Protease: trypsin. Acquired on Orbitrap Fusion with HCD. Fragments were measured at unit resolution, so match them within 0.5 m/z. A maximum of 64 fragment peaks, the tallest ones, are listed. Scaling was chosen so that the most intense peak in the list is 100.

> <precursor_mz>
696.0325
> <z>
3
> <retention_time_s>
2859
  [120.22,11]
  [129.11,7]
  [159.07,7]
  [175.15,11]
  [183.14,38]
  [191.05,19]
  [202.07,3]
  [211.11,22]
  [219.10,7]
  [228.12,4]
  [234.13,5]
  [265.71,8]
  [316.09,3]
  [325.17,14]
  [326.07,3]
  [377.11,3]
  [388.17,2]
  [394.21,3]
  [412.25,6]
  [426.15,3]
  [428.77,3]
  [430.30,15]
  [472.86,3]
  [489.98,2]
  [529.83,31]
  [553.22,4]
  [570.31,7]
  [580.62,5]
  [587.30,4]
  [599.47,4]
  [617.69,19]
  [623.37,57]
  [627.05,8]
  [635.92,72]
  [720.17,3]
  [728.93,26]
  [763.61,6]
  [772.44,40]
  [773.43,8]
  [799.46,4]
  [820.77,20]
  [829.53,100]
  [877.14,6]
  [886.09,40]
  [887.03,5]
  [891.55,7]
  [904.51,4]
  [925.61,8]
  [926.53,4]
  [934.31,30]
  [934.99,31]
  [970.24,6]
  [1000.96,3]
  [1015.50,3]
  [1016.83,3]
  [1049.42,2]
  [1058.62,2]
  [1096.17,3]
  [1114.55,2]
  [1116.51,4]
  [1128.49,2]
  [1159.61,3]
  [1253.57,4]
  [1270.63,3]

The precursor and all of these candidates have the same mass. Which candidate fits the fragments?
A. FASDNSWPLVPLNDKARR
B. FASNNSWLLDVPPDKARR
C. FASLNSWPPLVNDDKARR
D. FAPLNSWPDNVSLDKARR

The answer is D. Tally of matched b and y ions: 6 for A, 6 for B, 7 for C and 18 for D.

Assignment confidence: 0.99
Identified fragments:
y1: 175.15
y4++: 265.71
y8++: 472.86
y9: 1058.62
y9++: 529.83
y10++: 587.30
y11: 1270.63
y11++: 635.92
y12++: 728.93
y13++: 772.44
y14++: 829.53
y15++: 886.09
y16++: 934.99
y16+++: 623.37
y17++: 970.24
b2: 219.10
b3: 316.09
y11-H2O++: 627.05
y16-H2O++: 925.61
b7-NH3: 799.46
a2: 191.05
y16-H2O+++ or y16-NH3+++: 617.69
y14-H2O++ or y14-NH3++: 820.77
Imm-F: 120.22
Imm-W: 159.07